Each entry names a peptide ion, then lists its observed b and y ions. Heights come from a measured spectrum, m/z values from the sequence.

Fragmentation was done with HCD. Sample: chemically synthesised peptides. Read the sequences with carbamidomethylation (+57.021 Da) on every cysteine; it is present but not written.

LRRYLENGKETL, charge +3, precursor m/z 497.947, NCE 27
630.3464 / 100 (b10++)
565.8251 / 68 (b9++)
689.8755 / 48 (y11++)
233.1496 / 38 (y2)
132.1019 / 23 (y1)
680.8702 / 16 (b11++)
416.2454 / 8 (b6++)
501.7776 / 7 (b8++)
473.2669 / 3 (b7++)
661.3515 / 3 (y6)

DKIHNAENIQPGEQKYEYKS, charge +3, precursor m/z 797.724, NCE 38
922.4377 / 100 (b8)
461.7225 / 83 (b8++)
494.2722 / 48 (b4)
1228.5845 / 45 (y10)
1035.5217 / 41 (b9)
234.1448 / 40 (y2)
808.3948 / 39 (b7)
404.7010 / 26 (b7++)
244.1292 / 25 (b2)
518.2645 / 24 (b9++)
357.2133 / 20 (b3)
397.2082 / 19 (y3)
608.3151 / 16 (b5)
689.3141 / 16 (y5)
1163.5803 / 16 (b10)
614.7958 / 15 (y10++)
817.4091 / 15 (y6)
792.3887 / 10 (y13++)
1131.5317 / 10 (y9)
340.1797 / 9 (b6++)
526.2507 / 9 (y4)
945.4677 / 5 (y7)
106.0499 / 4 (y1)
199.1077 / 4 (y3++)
304.6612 / 3 (b5++)
409.2082 / 3 (y6++)
582.2938 / 3 (b10++)
1074.5103 / 3 (y8)

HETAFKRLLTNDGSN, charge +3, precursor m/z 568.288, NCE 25
785.9023 / 100 (b14++)
133.0608 / 94 (y1)
742.3862 / 46 (b13++)
713.8755 / 28 (b12++)
220.0928 / 24 (y2)
548.8167 / 19 (b9++)
267.1088 / 18 (b2)
656.3621 / 14 (b11++)
495.2542 / 11 (y9++)
599.3406 / 9 (b10++)
277.1143 / 7 (y3)
718.8782 / 6 (y13++)
783.3995 / 6 (y14++)
392.1412 / 3 (y4)
492.2747 / 3 (b8++)
607.2318 / 3 (y6)
368.1565 / 2 (b3)
435.7327 / 2 (b7++)
439.1936 / 2 (b4)
506.1841 / 2 (y5)
559.3016 / 2 (y10++)
586.2620 / 2 (b5)

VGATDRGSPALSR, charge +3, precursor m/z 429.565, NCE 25
594.3100 / 100 (y12++)
565.7993 / 26 (y11++)
530.2807 / 9 (y10++)
157.0972 / 6 (b2)
272.1661 / 4 (y5++)
543.3250 / 3 (y5)
422.2434 / 2 (y8++)
479.7569 / 2 (y9++)
744.3635 / 2 (b8)
175.1190 / 1 (y1)
375.2350 / 1 (y3)
446.2722 / 1 (y4)
556.7884 / 1 (b12++)

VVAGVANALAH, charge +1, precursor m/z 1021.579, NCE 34
156.0768 / 100 (y1)
327.2027 / 93 (b4)
227.1139 / 79 (y2)
682.3882 / 69 (b8)
340.1979 / 34 (y3)
426.2711 / 34 (b5)
411.2350 / 30 (y4)
525.2780 / 27 (y5)
596.3151 / 26 (y6)
497.3082 / 22 (b6)
199.1441 / 19 (b2)
611.3511 / 19 (b7)
270.1812 / 11 (b3)
752.4050 / 11 (y8)
823.4421 / 10 (y9)
795.4723 / 8 (b9)
866.5094 / 4 (b10)
695.3835 / 2 (y7)
922.5105 / 2 (y10)

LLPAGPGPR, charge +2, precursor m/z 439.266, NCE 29
326.1823 / 100 (y7++)
651.3573 / 60 (y7)
483.2674 / 30 (y5)
554.3045 / 23 (y6)
227.1754 / 8 (b2)
426.2459 / 6 (y4)
382.7243 / 2 (y8++)

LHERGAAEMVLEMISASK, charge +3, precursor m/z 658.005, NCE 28
498.2400 / 100 (b9++)
878.4652 / 86 (y8)
547.7742 / 66 (b10++)
765.3811 / 57 (y7)
432.7198 / 55 (b8++)
995.4727 / 49 (b9)
636.3385 / 36 (y6)
864.4323 / 36 (b8)
1094.5411 / 34 (b10)
392.2140 / 28 (y4)
668.8375 / 24 (b12++)
604.3162 / 21 (b11++)
505.2980 / 18 (y5)
861.4317 / 17 (y16++)
977.5336 / 17 (y9)
251.1503 / 11 (b2)
734.3578 / 10 (b13++)
305.1819 / 7 (y3)
439.7362 / 6 (y8++)
234.1448 / 5 (y2)
1108.5741 / 5 (y10)
332.6799 / 4 (b6++)
735.3896 / 4 (b7)
368.1985 / 3 (b7++)

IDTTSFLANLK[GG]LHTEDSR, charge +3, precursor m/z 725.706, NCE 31
872.9525 / 100 (y14++)
699.3602 / 93 (y11++)
755.9023 / 84 (y12++)
829.4365 / 78 (y13++)
229.1183 / 77 (b2)
262.1510 / 62 (y2)
974.0002 / 53 (y16++)
857.4112 / 44 (y7)
744.3271 / 43 (y6)
923.4763 / 39 (y15++)
663.8417 / 36 (y10++)
1031.5137 / 33 (y17++)
607.2682 / 23 (y5)
1099.5491 / 20 (y8)
175.1190 / 16 (y1)
330.1660 / 16 (b3)
606.8202 / 12 (y9++)
1397.7131 / 12 (y11)
1326.6760 / 11 (y10)
377.1779 / 10 (y3)
550.2782 / 10 (y8++)
506.2205 / 9 (y4)
665.3141 / 8 (b6)
1212.6332 / 8 (y9)
431.2137 / 6 (b4)

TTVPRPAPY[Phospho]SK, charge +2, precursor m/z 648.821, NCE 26
498.2391 / 100 (y8++)
995.4710 / 70 (y8)
547.7734 / 48 (y9++)
723.4148 / 42 (b7)
574.2272 / 34 (y4)
742.3171 / 26 (y6)
234.1448 / 25 (y2)
555.3250 / 24 (b5)
203.1026 / 17 (b2)
1150.5293 / 15 (b10)
147.1128 / 14 (y1)
598.2972 / 12 (y10++)
1094.5394 / 9 (y9)
302.1711 / 4 (b3)
477.1745 / 2 (y3)
575.7682 / 2 (b10++)
532.2523 / 1 (b9++)

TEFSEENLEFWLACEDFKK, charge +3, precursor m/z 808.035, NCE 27
1096.5039 / 100 (y17++)
231.0975 / 61 (b2)
1022.9697 / 41 (y16++)
897.4135 / 26 (y7)
979.4537 / 19 (y15++)
1196.5769 / 18 (y9)
914.9324 / 17 (y14++)
1010.4976 / 16 (y8)
826.3763 / 13 (y6)
1343.6453 / 13 (y10)
1472.6879 / 11 (y11)
850.4111 / 10 (y13++)
672.3263 / 6 (y10++)
378.1660 / 5 (b3)
422.2762 / 5 (y3)
793.3896 / 5 (y12++)
449.2104 / 3 (y7++)
147.1128 / 2 (y1)
275.2078 / 2 (y2)
537.3031 / 2 (y4)
666.3457 / 2 (y5)
1161.0251 / 2 (y18++)
1585.7720 / 2 (y12)
465.1980 / 1 (b4)
598.7921 / 1 (y9++)